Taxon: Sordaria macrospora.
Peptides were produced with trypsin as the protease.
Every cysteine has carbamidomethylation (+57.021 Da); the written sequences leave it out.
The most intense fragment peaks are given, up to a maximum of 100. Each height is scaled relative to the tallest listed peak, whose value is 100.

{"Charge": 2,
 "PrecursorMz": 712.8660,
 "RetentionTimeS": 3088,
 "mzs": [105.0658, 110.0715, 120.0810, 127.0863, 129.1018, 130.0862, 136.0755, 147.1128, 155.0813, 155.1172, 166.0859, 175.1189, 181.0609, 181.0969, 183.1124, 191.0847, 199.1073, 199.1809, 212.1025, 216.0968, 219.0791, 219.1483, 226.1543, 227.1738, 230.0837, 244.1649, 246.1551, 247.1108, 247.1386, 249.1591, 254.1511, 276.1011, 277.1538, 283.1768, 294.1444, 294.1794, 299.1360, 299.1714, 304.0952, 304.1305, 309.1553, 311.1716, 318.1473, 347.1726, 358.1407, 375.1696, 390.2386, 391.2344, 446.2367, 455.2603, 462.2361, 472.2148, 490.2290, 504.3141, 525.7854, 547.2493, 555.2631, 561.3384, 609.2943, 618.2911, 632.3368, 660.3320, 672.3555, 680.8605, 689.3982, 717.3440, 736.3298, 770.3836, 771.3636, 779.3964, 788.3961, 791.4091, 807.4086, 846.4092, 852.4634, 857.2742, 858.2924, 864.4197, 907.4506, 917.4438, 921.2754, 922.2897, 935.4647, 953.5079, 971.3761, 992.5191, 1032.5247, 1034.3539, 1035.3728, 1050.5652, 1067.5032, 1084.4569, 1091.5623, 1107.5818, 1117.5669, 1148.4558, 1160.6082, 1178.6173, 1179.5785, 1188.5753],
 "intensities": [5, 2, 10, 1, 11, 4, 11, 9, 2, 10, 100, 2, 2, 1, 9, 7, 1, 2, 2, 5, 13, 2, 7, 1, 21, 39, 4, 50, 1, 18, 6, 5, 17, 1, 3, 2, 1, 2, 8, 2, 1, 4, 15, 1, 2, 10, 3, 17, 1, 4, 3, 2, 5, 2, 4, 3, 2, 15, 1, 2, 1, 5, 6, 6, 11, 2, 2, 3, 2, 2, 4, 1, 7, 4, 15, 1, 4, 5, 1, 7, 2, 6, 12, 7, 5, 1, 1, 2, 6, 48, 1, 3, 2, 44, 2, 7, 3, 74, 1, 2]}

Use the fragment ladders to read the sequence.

With a charge of 2+, the precursor at m/z 712.8660 amounts to 1423.717 Da as a neutral molecule.

In the y series, reading runs from the C-terminus and begins at water plus a proton (19.018):
y1 147.1128: +128.0950 = K
y2 244.1649: +97.0521 = P
y3 391.2344: +147.0695 = F
y4 504.3141: +113.0797 = L/I
y5 561.3384: +57.0243 = G
y6 689.3982: +128.0598 = Q
y7 852.4634: +163.0652 = Y
y8 953.5079: +101.0445 = T
y9 1050.5652: +97.0573 = P
y10 1107.5818: +57.0166 = G
y11 1178.6173: +71.0355 = A
From the last y ion to the intact peptide (MH+): 246.11 = a gap that could be M(+15.99) + V

With a proton (1.007) as the starting point, the b ladder from the N-terminus reads:
b2 247.1108: +246.1035 = a gap that could be M(+15.99) + V
b3 318.1473: +71.0365 = A
b4 375.1696: +57.0223 = G
b(n) 736.3298: +361.1602 = a gap of unknown composition

These singly charged ions give only part of the sequence: [246.1035]AGPTYQGLFPK. L is written for L/I.

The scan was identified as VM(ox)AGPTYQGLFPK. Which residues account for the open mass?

- VM(ox): calculated 246.104, observed 246.1035
The peptide's calculated mass is 1423.717 Da.

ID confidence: 99%
Fragment assignments:
| m/z | ion |
|---|---|
| 147.1128 | y1 |
| 244.1649 | y2 |
| 391.2344 | y3 |
| 504.3141 | y4 |
| 561.3384 | y5 |
| 689.3982 | y6 |
| 852.4634 | y7 |
| 953.5079 | y8 |
| 1050.5652 | y9 |
| 525.7854 | y9^2 |
| 1107.5818 | y10 |
| 1178.6173 | y11 |
| 247.1108 | b2 |
| 318.1473 | b3 |
| 375.1696 | b4 |
| 736.3298 | b7 |
| 129.1018 | y1-H2O |
| 130.0862 | y1-NH3 |
| 226.1543 | y2-H2O |
| 1160.6082 | y11-H2O |
| 183.1124 | b2-CH4SO |
| 254.1511 | b3-CH4SO |
| 311.1716 | b4-CH4SO |
| 555.2631 | b6-H2O |
| 1117.5669 | b11-CH4SO |
| 347.1726 | a4 |
| 127.0863 | internal-GP-CO |
| 155.0813 | internal-GP |
| 181.0969 | internal-PT-H2O |
| 191.0847 | internal-M(ox)A-CO |
| 199.1073 | internal-PT |
| 219.0791 | internal-M(ox)A |
| 276.1011 | internal-M(ox)AG |
| 299.1714 | internal-QGL |
| 446.2367 | internal-QGLF |
| 462.2361 | internal-YQGL |
| 490.2290 | internal-PTYQ |
| 547.2493 | internal-PTYQG |
| 660.3320 | internal-PTYQGL |
| 120.0810 | imm F |
| 136.0755 | imm Y |